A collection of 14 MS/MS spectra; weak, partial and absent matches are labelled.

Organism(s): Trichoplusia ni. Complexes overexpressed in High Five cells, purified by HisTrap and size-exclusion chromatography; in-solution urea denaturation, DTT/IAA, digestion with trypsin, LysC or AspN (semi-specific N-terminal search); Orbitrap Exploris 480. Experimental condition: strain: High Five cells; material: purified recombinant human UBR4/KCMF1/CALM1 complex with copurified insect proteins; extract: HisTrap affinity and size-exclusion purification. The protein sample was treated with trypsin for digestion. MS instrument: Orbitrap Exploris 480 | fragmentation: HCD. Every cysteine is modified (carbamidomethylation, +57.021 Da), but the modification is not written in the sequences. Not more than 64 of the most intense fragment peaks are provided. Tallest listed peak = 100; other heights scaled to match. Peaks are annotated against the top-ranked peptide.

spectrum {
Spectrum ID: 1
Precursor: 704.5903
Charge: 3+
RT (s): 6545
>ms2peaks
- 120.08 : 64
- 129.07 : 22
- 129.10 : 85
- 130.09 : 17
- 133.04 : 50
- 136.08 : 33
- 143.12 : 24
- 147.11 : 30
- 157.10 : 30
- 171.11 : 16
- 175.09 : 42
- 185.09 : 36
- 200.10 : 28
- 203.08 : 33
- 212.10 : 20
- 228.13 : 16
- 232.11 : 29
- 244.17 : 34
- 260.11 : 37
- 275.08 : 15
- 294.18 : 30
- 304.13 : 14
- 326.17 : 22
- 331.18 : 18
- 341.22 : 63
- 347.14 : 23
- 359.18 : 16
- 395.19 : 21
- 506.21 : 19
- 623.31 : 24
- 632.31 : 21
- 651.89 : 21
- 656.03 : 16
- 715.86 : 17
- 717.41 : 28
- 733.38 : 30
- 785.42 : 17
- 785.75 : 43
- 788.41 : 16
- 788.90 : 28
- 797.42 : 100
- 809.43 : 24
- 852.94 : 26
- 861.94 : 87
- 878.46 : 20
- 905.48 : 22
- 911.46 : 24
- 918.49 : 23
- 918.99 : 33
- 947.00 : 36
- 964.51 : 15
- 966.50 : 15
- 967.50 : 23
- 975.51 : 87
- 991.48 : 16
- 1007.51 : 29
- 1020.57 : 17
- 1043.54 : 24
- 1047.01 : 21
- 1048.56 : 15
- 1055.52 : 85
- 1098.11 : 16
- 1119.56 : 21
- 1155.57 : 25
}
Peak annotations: none made
First choice: none found

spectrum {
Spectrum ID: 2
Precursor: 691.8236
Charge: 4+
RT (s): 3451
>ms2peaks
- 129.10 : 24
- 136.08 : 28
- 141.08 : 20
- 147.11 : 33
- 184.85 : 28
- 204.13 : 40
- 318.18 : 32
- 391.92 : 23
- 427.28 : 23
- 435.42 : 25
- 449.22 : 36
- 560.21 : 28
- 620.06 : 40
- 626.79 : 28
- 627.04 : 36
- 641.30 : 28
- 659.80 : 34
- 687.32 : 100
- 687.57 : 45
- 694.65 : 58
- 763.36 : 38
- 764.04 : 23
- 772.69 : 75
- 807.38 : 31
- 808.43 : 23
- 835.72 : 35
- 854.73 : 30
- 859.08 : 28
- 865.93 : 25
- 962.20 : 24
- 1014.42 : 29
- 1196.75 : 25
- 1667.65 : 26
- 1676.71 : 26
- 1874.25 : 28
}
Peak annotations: none made
First choice: not identified

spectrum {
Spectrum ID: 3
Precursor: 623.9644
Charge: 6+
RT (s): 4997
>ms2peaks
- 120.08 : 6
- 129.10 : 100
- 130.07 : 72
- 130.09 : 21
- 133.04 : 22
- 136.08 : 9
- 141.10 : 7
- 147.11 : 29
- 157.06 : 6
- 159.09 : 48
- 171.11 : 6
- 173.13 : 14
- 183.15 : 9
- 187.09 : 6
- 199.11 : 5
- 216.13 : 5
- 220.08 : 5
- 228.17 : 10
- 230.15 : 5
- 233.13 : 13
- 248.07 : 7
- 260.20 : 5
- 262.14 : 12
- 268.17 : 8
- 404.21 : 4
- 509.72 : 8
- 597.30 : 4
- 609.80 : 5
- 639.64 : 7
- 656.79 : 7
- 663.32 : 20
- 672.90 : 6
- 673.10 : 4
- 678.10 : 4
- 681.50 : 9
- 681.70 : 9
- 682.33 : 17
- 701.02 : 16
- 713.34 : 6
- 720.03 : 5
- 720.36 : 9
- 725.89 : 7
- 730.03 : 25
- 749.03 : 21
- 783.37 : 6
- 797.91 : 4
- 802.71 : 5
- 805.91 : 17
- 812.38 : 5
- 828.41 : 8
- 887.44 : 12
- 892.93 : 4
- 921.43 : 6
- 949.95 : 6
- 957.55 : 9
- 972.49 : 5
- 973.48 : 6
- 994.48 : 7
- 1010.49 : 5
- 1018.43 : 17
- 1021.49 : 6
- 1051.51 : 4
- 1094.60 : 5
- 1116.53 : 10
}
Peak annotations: none made
First choice: unidentified

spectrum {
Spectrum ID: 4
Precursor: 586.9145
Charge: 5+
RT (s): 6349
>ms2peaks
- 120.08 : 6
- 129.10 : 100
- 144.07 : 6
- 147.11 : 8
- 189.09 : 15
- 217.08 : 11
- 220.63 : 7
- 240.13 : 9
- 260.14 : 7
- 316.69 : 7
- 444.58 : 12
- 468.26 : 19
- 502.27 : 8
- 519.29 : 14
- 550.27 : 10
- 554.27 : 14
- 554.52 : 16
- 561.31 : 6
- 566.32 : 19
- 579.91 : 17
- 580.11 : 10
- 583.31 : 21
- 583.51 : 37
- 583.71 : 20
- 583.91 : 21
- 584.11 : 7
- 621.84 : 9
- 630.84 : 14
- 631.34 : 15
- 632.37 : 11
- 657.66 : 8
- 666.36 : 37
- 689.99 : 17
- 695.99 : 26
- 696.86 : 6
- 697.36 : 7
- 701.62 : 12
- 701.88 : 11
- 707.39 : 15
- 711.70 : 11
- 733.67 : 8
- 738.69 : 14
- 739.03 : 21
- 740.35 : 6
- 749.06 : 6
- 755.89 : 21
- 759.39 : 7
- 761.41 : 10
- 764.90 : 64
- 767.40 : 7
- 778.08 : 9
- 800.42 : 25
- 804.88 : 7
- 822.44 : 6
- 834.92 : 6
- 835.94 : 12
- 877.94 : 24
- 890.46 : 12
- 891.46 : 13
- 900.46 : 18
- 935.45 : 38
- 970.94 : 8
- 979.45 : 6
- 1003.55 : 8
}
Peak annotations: none made
First choice: not identified

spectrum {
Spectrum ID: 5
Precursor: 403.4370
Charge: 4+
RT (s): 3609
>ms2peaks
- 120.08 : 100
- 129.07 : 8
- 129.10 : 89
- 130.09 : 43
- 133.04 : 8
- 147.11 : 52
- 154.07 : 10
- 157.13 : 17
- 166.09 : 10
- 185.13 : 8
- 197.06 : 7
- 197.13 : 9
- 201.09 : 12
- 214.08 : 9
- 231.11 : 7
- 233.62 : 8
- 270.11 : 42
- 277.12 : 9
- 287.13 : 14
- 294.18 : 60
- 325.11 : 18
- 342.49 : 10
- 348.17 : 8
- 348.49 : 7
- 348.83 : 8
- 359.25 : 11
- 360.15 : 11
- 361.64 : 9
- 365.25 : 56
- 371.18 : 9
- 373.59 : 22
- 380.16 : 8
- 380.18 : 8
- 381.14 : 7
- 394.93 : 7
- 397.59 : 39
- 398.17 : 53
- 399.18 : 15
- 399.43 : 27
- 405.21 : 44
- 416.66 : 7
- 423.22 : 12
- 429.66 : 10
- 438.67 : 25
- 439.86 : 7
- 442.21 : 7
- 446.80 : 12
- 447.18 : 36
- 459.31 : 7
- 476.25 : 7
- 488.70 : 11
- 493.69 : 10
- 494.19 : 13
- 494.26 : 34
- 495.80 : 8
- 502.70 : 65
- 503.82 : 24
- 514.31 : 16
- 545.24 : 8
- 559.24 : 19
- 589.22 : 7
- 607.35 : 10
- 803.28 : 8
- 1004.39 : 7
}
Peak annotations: none made
First choice: unidentified

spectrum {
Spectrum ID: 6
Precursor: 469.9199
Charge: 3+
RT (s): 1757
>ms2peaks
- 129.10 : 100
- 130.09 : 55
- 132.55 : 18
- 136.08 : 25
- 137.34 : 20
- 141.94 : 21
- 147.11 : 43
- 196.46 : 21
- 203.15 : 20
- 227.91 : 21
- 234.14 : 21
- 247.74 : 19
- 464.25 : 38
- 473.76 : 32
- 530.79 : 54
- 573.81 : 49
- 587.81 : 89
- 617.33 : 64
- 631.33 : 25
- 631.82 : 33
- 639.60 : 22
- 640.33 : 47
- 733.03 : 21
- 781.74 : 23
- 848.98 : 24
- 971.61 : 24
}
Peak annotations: none made
First choice: no reliable match

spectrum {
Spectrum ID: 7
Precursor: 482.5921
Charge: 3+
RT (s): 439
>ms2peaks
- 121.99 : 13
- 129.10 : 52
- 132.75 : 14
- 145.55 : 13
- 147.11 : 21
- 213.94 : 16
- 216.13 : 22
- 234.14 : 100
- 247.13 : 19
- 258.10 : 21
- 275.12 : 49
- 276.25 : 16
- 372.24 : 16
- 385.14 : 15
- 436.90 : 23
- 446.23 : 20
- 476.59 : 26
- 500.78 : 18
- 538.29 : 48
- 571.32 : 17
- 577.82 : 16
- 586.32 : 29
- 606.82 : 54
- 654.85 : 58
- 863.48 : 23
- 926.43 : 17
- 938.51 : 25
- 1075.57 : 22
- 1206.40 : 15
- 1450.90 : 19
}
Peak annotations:
- 129.10: y1-H2O
- 147.11: y1
- 216.13: y2-H2O
- 234.14: y2
- 247.13: a2
- 275.12: b2
- 372.24: int SRK
- 436.90: y11(3+)
- 446.23: y4
- 476.59: parent-H2O(3+)
- 500.78: b8(2+)
- 586.32: y10(2+)
- 606.82: b10(2+)
- 654.85: y11(2+)
First choice: HHESRKPKPDSK [90%]
Mods: none | Formula: C61H100N22O19 | Theoretical neutral mass: 1444.7535 Da | Backbone bonds with an ion: 5 of 11 | Order taken from the database: E3-K8, P9-D10

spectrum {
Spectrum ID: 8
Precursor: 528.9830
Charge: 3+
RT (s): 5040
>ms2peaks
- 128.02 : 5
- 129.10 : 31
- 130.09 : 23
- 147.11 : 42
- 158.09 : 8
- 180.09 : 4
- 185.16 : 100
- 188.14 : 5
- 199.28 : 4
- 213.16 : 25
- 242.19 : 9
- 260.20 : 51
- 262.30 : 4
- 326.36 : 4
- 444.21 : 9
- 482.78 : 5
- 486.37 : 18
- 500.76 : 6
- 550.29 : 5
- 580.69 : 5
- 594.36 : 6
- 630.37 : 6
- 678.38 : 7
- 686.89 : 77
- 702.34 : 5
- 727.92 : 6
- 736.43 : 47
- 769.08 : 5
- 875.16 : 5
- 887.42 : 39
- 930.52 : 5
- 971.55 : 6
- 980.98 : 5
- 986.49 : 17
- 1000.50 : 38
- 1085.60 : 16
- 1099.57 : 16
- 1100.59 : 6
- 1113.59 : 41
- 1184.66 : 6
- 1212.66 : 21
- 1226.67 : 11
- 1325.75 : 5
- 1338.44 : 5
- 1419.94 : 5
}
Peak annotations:
- 129.10: y1-H2O
- 130.09: y1-NH3
- 147.11: y1
- 185.16: a2
- 213.16: b2
- 242.19: y2-H2O
- 260.20: y2
- 486.37: y4
- 550.29: b10(2+)
- 594.36: y10(2+)
- 678.38: y12-NH3(2+)
- 686.89: y12(2+)
- 727.92: y13-NH3(2+)
- 736.43: y13(2+)
- 1099.57: b10
- 1184.66: a11
- 1212.66: b11
- 1325.75: b12
First choice: IVNASERTLDLILK [95%]
Mods: none | Formula: C70H125N19O22 | Theoretical neutral mass: 1583.9247 Da | Backbone bonds with an ion: 7 of 13 | Order taken from the database: N3-A4, S5-D10

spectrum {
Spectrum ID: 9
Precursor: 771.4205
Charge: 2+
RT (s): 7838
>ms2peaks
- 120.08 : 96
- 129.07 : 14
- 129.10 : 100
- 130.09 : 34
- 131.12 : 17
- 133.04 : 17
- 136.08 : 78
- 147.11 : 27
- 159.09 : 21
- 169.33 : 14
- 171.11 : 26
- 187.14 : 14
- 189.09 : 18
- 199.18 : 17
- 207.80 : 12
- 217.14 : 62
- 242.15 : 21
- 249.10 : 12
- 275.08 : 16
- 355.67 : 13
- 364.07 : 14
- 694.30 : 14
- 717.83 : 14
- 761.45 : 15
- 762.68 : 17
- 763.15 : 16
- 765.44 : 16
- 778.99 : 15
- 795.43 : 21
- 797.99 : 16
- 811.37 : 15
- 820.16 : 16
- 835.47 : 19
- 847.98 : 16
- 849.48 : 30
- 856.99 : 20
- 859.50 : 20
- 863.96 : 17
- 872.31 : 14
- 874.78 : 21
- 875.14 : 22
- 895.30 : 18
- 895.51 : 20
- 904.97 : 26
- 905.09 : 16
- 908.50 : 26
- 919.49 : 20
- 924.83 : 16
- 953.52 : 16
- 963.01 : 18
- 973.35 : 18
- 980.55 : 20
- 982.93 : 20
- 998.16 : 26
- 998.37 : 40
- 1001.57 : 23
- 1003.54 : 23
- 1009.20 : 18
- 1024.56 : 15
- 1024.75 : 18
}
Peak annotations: none made
First choice: no confident match

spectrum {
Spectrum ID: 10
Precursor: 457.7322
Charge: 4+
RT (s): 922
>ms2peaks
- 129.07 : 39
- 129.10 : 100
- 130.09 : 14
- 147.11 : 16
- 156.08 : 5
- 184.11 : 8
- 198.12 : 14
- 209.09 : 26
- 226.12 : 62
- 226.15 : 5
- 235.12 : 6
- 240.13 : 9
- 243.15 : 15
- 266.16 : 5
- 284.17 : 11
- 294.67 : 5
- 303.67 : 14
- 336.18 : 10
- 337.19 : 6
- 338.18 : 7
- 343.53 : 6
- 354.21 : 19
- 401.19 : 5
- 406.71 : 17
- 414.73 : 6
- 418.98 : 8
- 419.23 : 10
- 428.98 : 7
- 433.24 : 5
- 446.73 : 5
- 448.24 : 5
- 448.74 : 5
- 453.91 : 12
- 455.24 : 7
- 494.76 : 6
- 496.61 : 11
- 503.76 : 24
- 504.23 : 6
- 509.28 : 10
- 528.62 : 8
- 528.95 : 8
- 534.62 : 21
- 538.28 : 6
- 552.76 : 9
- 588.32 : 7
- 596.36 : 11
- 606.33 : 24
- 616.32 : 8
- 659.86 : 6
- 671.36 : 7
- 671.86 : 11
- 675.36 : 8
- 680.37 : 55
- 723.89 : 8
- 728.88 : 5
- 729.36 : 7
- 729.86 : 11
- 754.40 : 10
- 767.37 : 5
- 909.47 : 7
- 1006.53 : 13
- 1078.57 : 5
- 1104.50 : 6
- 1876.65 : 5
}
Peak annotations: none made
First choice: unidentified

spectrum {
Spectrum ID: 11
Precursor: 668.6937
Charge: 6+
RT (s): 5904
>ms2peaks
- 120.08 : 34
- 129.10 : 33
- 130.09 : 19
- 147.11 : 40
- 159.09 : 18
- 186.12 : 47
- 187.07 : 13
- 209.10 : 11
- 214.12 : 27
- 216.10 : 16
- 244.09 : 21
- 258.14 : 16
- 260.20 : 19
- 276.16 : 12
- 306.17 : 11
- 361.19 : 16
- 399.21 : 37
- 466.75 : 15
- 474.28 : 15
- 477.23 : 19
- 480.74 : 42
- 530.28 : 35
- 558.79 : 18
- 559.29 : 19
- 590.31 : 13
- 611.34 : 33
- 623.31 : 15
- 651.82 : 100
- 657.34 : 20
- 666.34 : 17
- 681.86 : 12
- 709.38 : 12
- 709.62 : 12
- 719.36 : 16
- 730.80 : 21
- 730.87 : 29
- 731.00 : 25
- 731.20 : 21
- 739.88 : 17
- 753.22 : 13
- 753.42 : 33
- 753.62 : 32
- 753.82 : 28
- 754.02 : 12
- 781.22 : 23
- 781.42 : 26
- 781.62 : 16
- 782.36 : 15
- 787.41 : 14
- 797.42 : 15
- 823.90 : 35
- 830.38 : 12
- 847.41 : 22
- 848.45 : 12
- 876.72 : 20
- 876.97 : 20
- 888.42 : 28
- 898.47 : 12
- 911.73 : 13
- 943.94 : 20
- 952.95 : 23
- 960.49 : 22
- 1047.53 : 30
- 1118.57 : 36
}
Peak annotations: none made
First choice: unidentified

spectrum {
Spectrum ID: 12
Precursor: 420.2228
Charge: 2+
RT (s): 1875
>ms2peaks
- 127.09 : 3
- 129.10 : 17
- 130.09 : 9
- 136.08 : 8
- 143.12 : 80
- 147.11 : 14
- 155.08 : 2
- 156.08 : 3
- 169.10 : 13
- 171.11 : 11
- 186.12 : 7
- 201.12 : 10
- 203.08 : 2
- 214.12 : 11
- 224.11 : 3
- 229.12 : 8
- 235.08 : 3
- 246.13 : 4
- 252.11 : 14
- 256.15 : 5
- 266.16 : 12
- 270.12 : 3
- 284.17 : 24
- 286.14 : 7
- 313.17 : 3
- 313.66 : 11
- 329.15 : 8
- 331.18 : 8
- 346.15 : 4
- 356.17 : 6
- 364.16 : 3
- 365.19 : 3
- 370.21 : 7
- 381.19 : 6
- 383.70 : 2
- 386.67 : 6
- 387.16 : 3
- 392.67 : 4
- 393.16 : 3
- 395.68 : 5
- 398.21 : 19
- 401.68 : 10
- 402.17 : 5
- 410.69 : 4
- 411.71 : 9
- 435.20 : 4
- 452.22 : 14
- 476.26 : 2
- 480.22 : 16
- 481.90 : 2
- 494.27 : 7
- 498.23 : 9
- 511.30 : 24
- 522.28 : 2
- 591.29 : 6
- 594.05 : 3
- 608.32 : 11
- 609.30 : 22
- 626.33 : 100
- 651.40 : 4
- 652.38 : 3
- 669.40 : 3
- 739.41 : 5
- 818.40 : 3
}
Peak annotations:
- 129.10: y1-H2O
- 130.09: y1-NH3
- 147.11: y1
- 186.12: a2
- 214.12: b2
- 256.15: y4(2+)
- 266.16: y2-H2O
- 284.17: y2
- 313.66: y5(2+)
- 329.15: b3
- 365.19: int NIH
- 411.71: parent-NH3(2+)
- 480.22: int DNIH
- 494.27: y4-NH3
- 511.30: y4
- 608.32: y5-H2O
- 609.30: y5-NH3
- 626.33: y5
First choice: VNDNIHK [35%]

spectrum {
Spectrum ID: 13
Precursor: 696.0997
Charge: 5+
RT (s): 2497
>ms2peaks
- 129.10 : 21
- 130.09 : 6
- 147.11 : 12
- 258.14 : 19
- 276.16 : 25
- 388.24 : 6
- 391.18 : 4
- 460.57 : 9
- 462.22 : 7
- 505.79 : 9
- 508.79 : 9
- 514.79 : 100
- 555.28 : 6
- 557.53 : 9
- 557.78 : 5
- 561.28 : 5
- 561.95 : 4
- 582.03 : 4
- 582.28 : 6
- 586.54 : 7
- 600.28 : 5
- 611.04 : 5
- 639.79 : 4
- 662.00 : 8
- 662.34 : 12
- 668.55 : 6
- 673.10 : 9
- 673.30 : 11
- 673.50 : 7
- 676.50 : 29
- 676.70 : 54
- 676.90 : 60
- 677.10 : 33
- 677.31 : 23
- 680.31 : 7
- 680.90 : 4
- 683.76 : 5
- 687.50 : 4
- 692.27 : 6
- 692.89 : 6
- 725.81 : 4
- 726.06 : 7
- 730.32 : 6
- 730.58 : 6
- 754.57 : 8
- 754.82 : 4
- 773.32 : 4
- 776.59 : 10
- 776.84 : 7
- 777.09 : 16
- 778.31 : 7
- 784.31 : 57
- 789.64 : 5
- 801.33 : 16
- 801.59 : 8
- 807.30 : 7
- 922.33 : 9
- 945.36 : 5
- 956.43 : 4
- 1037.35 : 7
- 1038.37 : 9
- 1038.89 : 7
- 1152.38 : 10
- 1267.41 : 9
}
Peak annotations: none made
First choice: no confident match

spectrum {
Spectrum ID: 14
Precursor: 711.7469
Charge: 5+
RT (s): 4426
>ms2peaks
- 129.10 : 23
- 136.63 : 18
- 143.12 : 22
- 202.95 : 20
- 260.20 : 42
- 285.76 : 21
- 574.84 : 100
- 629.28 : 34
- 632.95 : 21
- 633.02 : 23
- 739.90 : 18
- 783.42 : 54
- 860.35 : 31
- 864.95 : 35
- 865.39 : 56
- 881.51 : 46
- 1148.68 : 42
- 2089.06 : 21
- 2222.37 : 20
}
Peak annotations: none made
First choice: no reliable match